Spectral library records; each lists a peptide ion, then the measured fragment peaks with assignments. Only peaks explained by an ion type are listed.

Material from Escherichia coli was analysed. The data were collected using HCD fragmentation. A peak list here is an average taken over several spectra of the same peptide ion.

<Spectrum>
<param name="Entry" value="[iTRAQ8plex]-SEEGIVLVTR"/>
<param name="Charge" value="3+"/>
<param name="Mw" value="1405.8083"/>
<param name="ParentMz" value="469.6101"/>
<peak_mz>102.056 158.094 175.120 185.167 213.162 259.142 276.169 305.212 375.238 392.246 488.325 521.291 587.394 650.332 707.355 757.498 792.444 820.440</peak_mz>
<relInt>55.13 25.56 100.00 48.66 28.88 32.84 19.76 32.79 55.13 29.05 91.11 47.31 77.59 19.93 88.18 14.59 15.25 19.18</relInt>
<annotation>"E immonium" "y1-NH3+" "y1+" "internal IV-CO" "internal IV" "y2-NH3+" "y2+" "tag ion" "y3+" "b1+" "y4+" "b2+" "y5+" "b3+" "b4+" "y7+" "a5+" "b5+"</annotation>
</Spectrum>
Confidence in the match: 99%

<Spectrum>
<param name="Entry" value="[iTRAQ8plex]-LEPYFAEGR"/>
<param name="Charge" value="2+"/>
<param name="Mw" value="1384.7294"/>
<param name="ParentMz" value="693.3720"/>
<peak_mz>136.076 158.093 175.120 232.141 305.210 361.184 418.296 547.339 839.406 968.447</peak_mz>
<relInt>23.67 24.56 62.01 70.41 37.67 25.46 59.91 47.71 100.00 38.06</relInt>
<annotation>"Y immonium" "y1-NH3+" "y1+" "y2+" "tag ion" "y3+" "b1+" "b2+" "y7+" "y8+"</annotation>
</Spectrum>
Confidence in the match: 99%

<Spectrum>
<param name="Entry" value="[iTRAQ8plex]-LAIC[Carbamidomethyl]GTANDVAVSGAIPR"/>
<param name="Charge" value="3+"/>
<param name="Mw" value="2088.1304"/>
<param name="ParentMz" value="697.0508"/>
<peak_mz>133.044 175.120 255.147 272.174 305.211 418.297 489.335 513.318 600.351 602.422 699.421 762.452 770.458 869.527 1220.630</peak_mz>
<relInt>35.01 48.51 56.49 55.27 47.95 91.89 94.19 39.72 91.70 82.67 54.49 26.46 100.00 22.44 26.37</relInt>
<annotation>"C(cam) immonium" "y1+" "y2-NH3+" "y2+" "tag ion" "b1+" "b2+" "y5+" "y6+" "b3+" "y7+" "b4+" "y8+" "y9+" "b9+"</annotation>
</Spectrum>
Confidence in the match: 99%

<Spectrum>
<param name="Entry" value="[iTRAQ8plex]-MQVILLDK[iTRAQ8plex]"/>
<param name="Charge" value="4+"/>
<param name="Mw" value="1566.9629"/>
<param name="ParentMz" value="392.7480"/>
<peak_mz>101.072 104.054 305.213 436.252 451.319 536.316 564.312 566.348 663.387 679.427</peak_mz>
<relInt>63.22 40.41 40.54 99.48 70.22 10.21 100.00 73.69 49.87 23.63</relInt>
<annotation>"Q immonium" "M immonium" "tag ion" "b1+" "y1+" "a2+" "b2+" "y2+" "b3+" "y3+"</annotation>
</Spectrum>
Confidence in the match: 99%

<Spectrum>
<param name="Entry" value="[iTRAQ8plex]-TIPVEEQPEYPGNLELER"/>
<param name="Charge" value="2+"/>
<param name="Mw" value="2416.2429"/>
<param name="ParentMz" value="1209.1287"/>
<peak_mz>175.120 269.126 305.211 326.173 406.260 417.248 491.350 501.334 519.345 583.277 927.497 1090.562 1101.615 1316.659 1427.692 1444.721 1573.763 1702.808 1898.932 2012.025</peak_mz>
<relInt>23.95 6.30 9.27 7.22 100.00 11.79 25.10 37.26 71.97 8.89 27.29 19.42 10.24 39.79 8.27 10.09 11.91 7.48 77.73 9.90</relInt>
<annotation>"y1+" "internal PGN" "tag ion" "internal PVE" "b1+" "y3+" "a2+" "b2-H2O+" "b2+" "internal PVEEQ" "y8+" "y9+" "b7+" "y11+" "y12-NH3+" "y12+" "y13+" "y14+" "y16+" "y17+"</annotation>
</Spectrum>
Confidence in the match: 99%